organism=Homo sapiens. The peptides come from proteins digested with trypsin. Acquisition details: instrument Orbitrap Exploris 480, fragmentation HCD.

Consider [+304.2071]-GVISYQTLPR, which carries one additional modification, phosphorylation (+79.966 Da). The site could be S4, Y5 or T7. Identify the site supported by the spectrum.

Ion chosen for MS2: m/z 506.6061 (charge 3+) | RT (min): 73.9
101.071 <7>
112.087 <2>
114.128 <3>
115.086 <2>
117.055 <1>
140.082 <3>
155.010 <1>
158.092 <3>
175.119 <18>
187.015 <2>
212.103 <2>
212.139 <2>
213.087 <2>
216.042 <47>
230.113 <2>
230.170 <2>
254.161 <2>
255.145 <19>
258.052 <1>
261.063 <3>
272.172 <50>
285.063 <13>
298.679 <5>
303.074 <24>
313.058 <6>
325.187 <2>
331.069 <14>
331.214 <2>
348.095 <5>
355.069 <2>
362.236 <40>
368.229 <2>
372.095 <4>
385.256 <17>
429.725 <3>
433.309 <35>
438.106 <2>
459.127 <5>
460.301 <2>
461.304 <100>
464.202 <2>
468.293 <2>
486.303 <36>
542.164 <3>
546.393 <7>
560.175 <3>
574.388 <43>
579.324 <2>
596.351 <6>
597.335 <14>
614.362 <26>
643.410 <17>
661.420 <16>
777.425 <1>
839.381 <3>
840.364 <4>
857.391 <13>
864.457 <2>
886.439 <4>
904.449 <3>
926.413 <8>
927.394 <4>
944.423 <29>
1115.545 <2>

Take b4 at 661.420 and y6 at 857.391: this evidence fits Y5 and not S4. On the basis of y4 at 486.303, y5 at 614.362 and b5 at 904.449, the site that fits is Y5, not T7. Modified at Y5: [+304.2071]-GVISY[+79.9663]QTLPR.

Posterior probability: 99%
Matched peaks: 175.119 [y1], 272.172 [y2], 385.256 [y3], 486.303 [y4], 614.362 [y5], 857.391 [y6], 944.423 [y7], 362.236 [b1], 461.304 [b2], 574.388 [b3], 661.420 [b4], 904.449 [b5], 158.092 [y1-NH3], 254.161 [y2-H2O], 255.145 [y2-NH3], 368.229 [y3-NH3], 468.293 [y4-H2O], 596.351 [y5-H2O], 597.335 [y5-NH3], 298.679 [y5-H2O++], 839.381 [y6-H2O], 840.364 [y6-NH3], 926.413 [y7-H2O], 927.394 [y7-NH3], 464.202 [y7-NH3++], 643.410 [b4-H2O], 886.439 [b5-H2O], 1115.545 [b7-H2O], 433.309 [a2], 546.393 [a3], 212.103 [int QT-H2O], 230.113 [int QT], 303.074 [int SY[+79.9663]-CO], 313.058 [int SY[+79.9663]-H2O], 331.069 [int SY[+79.9663]], 372.095 [int Y[+79.9663]Q], 459.127 [int SY[+79.9663]Q], 560.175 [int SY[+79.9663]QT], 101.071 [imm(Q)], 112.087 [imm(R-NH3)], 216.042 [imm(Y(ph))]